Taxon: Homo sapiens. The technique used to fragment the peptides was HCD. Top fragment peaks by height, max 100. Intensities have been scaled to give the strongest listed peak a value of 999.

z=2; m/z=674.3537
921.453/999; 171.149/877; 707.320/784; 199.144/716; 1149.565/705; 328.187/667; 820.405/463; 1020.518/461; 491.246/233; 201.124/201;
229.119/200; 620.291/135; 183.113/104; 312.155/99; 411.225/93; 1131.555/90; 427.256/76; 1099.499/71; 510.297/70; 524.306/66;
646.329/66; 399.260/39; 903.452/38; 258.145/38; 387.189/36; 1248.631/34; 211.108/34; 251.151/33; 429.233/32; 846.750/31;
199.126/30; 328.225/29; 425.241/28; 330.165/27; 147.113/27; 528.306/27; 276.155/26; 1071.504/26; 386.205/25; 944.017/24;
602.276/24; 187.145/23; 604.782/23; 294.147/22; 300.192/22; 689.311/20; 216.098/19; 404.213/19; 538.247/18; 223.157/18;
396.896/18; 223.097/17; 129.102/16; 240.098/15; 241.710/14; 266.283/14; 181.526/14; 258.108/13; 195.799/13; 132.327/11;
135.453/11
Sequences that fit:
1) VVEVTISESQEK 99%
Modified residues: none
Monoisotopic mass: 1346.6929 Da
Precursor mass error: -0.1 ppm
Source protein: Zinc finger protein 408 (ZNF408, Q9H9D4)
Protein positions: 673-684
Species: Homo sapiens
Order not fixed by the main ion series: none
Peak assignments: 129.102 = y1-H2O, 147.113 = y1, 171.149 = a2, 183.113 = int. VT-H2O, 199.144 = b2, 201.124 = int. VT, 211.108 = int. VE-H2O, 216.098 = int. SQ, 229.119 = int. VE, 240.098 = int. QE-H2O, 258.108 = int. QE, 258.145 = y2-H2O, 276.155 = y2, 300.192 = a3, 312.155 = int. EVT-H2O, 328.187 = b3, 330.165 = int. EVT, 386.205 = y3-H2O, 387.189 = y3-NH3, 399.260 = a4, 404.213 = y3, 427.256 = b4, 429.233 = int. VEVT, 491.246 = y4, 510.297 = b5-H2O, 528.306 = b5, 602.276 = y5-H2O, 620.291 = y5, 689.311 = y6-H2O, 707.320 = y6, 820.405 = y7, 921.453 = y8, 1020.518 = y9, 1131.555 = y10-H2O, 1149.565 = y10, 1248.631 = y11